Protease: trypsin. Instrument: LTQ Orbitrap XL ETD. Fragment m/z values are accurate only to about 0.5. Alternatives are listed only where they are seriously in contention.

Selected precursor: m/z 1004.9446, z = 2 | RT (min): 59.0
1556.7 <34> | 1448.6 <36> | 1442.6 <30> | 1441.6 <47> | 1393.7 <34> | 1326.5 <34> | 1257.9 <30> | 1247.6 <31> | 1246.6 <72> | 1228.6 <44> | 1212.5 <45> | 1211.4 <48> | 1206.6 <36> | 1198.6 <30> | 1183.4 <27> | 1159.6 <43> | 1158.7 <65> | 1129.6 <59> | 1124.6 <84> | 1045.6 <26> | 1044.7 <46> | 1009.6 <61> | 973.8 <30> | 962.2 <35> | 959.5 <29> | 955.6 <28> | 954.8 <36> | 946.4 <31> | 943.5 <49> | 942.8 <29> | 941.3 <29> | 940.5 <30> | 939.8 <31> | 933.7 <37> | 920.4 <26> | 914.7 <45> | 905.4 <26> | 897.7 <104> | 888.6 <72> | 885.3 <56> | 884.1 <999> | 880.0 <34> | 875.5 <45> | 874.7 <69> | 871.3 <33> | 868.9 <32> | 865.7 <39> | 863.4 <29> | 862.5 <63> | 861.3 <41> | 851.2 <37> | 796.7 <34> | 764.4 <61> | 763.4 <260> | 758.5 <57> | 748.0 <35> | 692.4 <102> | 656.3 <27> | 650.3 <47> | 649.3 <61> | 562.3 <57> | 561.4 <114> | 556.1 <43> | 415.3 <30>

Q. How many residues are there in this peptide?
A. Number of residues: 17.

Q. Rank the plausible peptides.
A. {"ELPLDDDSDFVAMEQER": "99%"}

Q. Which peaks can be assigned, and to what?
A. y3-NH3+ = 415.3, y4+ = 561.4, y4+ iso1 = 562.3, y5+ = 692.4, y6+ = 763.4, y6+ iso1 = 764.4, y7+ = 862.5, y7+ iso1 = 863.4, y15++ = 884.1, y16++ = 940.5, y8+ = 1009.6, y9+ = 1124.6, b10-H2O+ = 1129.6, b11-H2O+ = 1228.6, b11+ = 1246.6, b11+ iso1 = 1247.6, y12+ = 1441.6, y12+ iso1 = 1442.6, y13+ = 1556.7

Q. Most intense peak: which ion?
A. m/z 884.1 is due to y15++, that is, the last 15 residues (PLDDDSDFVAMEQER), charge 2+.